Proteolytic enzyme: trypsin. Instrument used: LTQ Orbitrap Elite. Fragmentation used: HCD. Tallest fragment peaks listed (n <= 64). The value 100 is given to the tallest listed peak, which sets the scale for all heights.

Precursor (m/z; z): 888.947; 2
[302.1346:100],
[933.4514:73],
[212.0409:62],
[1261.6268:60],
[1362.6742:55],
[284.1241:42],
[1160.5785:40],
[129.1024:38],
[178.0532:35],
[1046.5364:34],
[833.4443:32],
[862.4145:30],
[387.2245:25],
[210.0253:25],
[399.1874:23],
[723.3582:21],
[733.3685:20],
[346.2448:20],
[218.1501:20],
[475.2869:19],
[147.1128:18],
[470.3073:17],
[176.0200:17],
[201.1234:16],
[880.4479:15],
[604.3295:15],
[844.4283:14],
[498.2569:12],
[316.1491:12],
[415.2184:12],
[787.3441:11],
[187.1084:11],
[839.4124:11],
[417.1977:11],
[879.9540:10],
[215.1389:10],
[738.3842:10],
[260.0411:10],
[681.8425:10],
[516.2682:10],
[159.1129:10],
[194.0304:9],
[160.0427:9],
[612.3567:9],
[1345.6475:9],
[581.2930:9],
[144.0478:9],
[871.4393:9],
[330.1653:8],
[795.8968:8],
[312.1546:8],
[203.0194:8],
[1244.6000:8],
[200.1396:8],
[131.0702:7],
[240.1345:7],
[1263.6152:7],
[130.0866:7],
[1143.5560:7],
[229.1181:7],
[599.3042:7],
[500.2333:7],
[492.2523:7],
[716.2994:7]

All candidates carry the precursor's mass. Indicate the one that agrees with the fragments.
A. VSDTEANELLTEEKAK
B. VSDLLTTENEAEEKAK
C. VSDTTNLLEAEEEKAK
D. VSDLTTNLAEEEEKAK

Option D: VSDLTTNLAEEEEKAK. The number of matched b and y ions is 10 for A, 13 for B, 14 for C and 20 for D.

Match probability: 0.99
Interpreted peaks:
129.1024	y1-H2O
130.0866	y1-NH3
147.1128	y1
159.1129	a2
187.1084	b2
200.1396	y2-H2O
201.1234	y2-NH3
215.1389	LT internal
218.1501	y2
229.1181	DL internal
284.1241	b3-H2O
302.1346	b3
312.1546	DLT-H2O internal
316.1491	SDL internal
330.1653	DLT internal
346.2448	y3
387.2245	a4
415.2184	b4
417.1977	SDLT internal
475.2869	y4
498.2569	b5-H2O
516.2682	b5
599.3042	b6-H2O
604.3295	y5
681.8425	y12²⁺
733.3685	y6
738.3842	y13²⁺
795.8968	y14²⁺
839.4124	y15²⁺
862.4145	y7
933.4514	y8
1046.5364	y9
1143.5560	y10-NH3
1160.5785	y10
1244.6000	y11-NH3
1261.6268	y11
1345.6475	y12-NH3
1362.6742	y12